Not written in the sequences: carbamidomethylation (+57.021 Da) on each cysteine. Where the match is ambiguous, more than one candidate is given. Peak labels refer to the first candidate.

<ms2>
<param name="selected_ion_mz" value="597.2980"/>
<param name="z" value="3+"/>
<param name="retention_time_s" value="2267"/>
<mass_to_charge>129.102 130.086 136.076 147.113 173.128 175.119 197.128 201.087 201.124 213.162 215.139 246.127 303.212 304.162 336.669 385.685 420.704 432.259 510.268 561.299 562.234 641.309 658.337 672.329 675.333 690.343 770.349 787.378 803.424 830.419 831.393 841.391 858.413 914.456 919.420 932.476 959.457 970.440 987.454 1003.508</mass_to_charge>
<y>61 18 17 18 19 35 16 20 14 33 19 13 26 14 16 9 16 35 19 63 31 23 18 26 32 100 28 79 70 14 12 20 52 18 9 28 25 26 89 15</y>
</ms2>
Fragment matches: {"y1 +K": 147.113, "y2 +R": 303.212, "y3 +E": 432.259, "y4 +E": 561.299, "y5 +E": 690.343, "y6 +L": 803.424, "y7 +E": 932.476, "y8 +A": 1003.508, "b5": 658.337, "b6 +E": 787.378, "b7 +A": 858.413, "b8 +E": 987.454, "y1-H2O": 129.102, "y1-NH3": 130.086, "y5-H2O": 672.329, "y5-H2O++": 336.669, "y7-H2O": 914.456, "b4-NH3": 510.268, "b5-NH3": 641.309, "b6-NH3": 770.349, "b7-NH3": 841.391, "b7-H2O++": 420.704, "b8-NH3": 970.440, "a7": 830.419, "a8": 959.457, "internal EA": 201.087}
Match: QLREMEAELEEERK, probability 99%
Elemental formula: C73H124N22O28S; Intensity explained: 77%; Protein: Myosin motor domain-containing protein (DPMN_026642, A0A9D4RDQ0); Position in protein: 1490-1503; Neutral mass: 1788.872 Da; Order taken from the database: Q1-M5

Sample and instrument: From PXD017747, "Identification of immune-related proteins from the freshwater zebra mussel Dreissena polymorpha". The sample was prepared from Dreissena polymorpha. Enzymatic digestion was performed using trypsin. These spectra were measured on Q Exactive HF.